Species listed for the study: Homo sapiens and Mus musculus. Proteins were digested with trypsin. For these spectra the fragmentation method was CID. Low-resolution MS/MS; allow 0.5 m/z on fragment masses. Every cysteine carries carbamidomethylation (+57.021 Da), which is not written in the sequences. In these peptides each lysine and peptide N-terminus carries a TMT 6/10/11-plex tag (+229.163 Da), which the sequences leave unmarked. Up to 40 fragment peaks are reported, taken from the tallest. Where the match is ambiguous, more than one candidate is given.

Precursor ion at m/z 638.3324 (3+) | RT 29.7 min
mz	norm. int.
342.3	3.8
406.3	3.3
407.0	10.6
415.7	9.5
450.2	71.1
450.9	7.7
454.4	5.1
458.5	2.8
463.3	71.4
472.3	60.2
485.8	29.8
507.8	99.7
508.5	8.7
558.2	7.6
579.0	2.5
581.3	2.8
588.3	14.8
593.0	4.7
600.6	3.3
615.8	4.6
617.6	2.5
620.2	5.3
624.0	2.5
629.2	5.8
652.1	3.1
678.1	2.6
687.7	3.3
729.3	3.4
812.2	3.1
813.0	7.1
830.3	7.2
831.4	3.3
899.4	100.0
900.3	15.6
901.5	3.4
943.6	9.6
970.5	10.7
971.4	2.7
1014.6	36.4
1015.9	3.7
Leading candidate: EAAVETLAPDEPATNR [90%]
Mods: only the fixed ones
Chemical formula: C78[13C]4H134N21[15N]O30
Monoisotopic mass: 1911.9741 Da
Error: +0.7 ppm
Intensity explained: 73%
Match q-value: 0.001
From protein: Tumor suppressor candidate gene 1 protein homolog (Tusc1, Q673H1)
Neutral mass: 1911.975 Da
Residues the ladder does not order: E1-E5, P9-E11, P12-T14, N15-R16
Ion assignments:
m/z 415.7: b6^2
m/z 450.2: y8^2
m/z 472.3: b7^2
m/z 485.8: y9^2
m/z 507.8: b8^2
m/z 558.2: y5
m/z 593.0: y11^2
m/z 729.3: b5
m/z 813.0: b14^2
m/z 830.3: b6
m/z 831.4: b6 isotope
m/z 899.4: y8
m/z 900.3: y8 isotope
m/z 943.6: b7
m/z 970.5: y9
m/z 971.4: y9 isotope
m/z 1014.6: b8